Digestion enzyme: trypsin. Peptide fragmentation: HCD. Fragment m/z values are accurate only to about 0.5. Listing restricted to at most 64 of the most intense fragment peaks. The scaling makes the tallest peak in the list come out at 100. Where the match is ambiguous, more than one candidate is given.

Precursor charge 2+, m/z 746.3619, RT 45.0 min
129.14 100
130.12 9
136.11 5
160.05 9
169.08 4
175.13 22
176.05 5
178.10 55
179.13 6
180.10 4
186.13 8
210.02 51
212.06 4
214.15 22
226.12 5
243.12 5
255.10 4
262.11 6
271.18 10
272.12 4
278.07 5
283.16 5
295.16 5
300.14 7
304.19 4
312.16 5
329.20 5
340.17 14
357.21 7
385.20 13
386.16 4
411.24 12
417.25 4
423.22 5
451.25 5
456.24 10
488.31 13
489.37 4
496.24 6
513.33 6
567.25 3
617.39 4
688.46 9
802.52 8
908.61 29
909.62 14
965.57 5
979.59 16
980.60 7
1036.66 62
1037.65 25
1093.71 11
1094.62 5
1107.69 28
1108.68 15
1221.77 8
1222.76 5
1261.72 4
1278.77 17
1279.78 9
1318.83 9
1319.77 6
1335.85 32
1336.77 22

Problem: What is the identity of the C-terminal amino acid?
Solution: Arginine (R).

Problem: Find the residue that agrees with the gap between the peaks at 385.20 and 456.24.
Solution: For a gap of 71.04, the match is alanine (A), with residue mass 71.04.

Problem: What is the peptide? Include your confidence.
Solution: [Carbamidomethyl]-VGGNAGAYGAEALER (probable, 85%)

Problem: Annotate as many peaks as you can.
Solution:
129.14  a1
136.11  immonium Y
175.13  y1
186.13  a2
214.15  b2
243.12  a3
271.18  b3
304.19  y2
357.21  a4
385.20  b4
386.16  b4 isotope
417.25  y3
456.24  b5
488.31  y4
489.37  y4 isotope
496.24  b6-NH3
513.33  b6
567.25  b7-NH3
617.39  y5
688.46  y6
908.61  y8
909.62  y8 isotope
979.59  y9
980.60  y9 isotope
1036.66  y10
1037.65  y10 isotope
1107.69  y11
1108.68  y11 isotope
1221.77  y12
1222.76  y12 isotope
1261.72  y13-NH3
1278.77  y13
1279.78  y13 isotope
1318.83  y14-NH3
1319.77  y14-NH3 isotope
1335.85  y14
1336.77  y14 isotope